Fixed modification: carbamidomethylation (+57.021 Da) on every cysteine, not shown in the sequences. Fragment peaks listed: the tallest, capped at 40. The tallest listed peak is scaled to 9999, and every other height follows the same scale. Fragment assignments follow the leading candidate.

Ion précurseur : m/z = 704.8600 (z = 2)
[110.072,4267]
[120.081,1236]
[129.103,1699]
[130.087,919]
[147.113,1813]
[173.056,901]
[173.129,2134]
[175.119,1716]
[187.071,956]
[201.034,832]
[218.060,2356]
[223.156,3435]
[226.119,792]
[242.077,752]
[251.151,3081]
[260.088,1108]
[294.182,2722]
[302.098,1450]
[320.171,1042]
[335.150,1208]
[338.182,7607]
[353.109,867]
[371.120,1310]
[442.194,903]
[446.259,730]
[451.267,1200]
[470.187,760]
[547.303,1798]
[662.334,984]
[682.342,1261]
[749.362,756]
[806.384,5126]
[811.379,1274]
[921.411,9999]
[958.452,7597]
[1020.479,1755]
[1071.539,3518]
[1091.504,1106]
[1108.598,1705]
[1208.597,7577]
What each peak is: y1 +K at 147.11, y2 +F at 294.18, y6 at 682.34, y7 +E at 811.38, y8 +F at 958.45, y9 +I at 1071.54, y10 +H at 1208.60, b3 +TVH at 338.18, b4 +I at 451.27, y1-H2O at 129.10, y1-NH3 at 130.09, b3-H2O at 320.17, a2 at 173.13, int. GE at 187.07, int. HI-CO at 223.16, int. HI at 251.15, imm. H at 110.07, imm. F at 120.08
Assignment: TVHIFETTGEFK (0.99)
Chemical formula: C65H97N15O20
Theoretical neutral mass: 1407.7034 Da
Precursor mass error: +1.4 ppm
Share of listed intensity explained: 58%
Cleavages seen: 7 of 11
Organism: Sordaria macrospora
Termini: one end was not made by the enzyme
Stretches of unproven order: T1-V2, T7-E10

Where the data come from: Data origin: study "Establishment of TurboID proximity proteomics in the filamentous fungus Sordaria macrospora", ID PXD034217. Organism(s): Sordaria macrospora. The sample: material: mycelium; medium: Sordaria Westergaard's medium with 50 nM biotin and 40 mg/L arginine; time: 4 days growth; treatment: biotin boost 10 µM, 30 min; extract: biotin affinity purification (Strep-Tactin). The protease used was trypsin. The mass spectrometer was Q Exactive HF. Note that fragments of known charge are reported as if singly charged.